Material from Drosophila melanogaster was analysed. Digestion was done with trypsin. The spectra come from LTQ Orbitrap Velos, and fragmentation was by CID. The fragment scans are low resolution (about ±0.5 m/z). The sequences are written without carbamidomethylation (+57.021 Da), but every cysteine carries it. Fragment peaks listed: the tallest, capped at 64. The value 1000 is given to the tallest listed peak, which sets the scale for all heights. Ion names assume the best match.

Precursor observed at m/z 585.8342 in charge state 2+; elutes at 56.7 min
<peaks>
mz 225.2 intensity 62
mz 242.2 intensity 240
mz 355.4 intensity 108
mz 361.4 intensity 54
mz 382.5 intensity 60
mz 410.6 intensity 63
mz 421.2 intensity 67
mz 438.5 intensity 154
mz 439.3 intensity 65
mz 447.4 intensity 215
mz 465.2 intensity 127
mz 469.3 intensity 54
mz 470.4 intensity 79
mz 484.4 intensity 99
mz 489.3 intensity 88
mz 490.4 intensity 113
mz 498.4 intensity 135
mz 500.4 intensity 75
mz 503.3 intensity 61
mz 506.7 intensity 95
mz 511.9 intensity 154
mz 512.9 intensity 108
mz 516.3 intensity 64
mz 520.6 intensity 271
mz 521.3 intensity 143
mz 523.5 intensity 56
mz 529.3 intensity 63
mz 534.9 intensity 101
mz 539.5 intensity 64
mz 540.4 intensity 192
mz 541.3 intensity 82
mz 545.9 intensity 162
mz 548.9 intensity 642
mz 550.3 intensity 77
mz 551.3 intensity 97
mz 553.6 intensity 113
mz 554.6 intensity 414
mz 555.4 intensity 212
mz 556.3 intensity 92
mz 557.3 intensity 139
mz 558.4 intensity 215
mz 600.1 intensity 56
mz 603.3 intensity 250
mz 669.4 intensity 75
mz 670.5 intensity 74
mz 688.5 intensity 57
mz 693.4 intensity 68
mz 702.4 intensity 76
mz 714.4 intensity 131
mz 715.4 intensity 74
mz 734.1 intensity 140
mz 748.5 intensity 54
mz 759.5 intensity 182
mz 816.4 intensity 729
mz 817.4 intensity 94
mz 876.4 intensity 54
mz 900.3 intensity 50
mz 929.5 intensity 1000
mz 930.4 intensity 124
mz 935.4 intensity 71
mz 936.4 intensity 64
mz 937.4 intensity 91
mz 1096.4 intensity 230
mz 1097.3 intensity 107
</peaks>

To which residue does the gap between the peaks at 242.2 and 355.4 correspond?
They sit 113.2 apart, and that matches leucine or isoleucine (L/I) (residue mass 113.1).

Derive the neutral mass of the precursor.
1169.654 Da, i.e. (m/z − 1.00728) × 2.

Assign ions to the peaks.
225.2: b2-17
242.2: b2
355.4: b3
361.4: y3
465.2: y9^2+
469.3: b5
489.3: y4
529.3: y10^2+
540.4: a6
550.3: b6-18
551.3: b6-17
603.3: y5
702.4: y6
759.5: y7
816.4: y8
817.4: y8 isotope
929.5: y9
930.4: y9 isotope

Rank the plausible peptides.
LQLGGVNQVSR
How sure: near certain

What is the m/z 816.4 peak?
m/z 816.4 is due to y8, that is, the last 8 residues (GGVNQVSR), charge 1+.

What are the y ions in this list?
y3, y4, y5, y6, y7, y8, y9 and y10.

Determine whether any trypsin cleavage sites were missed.
Missed cleavages: none.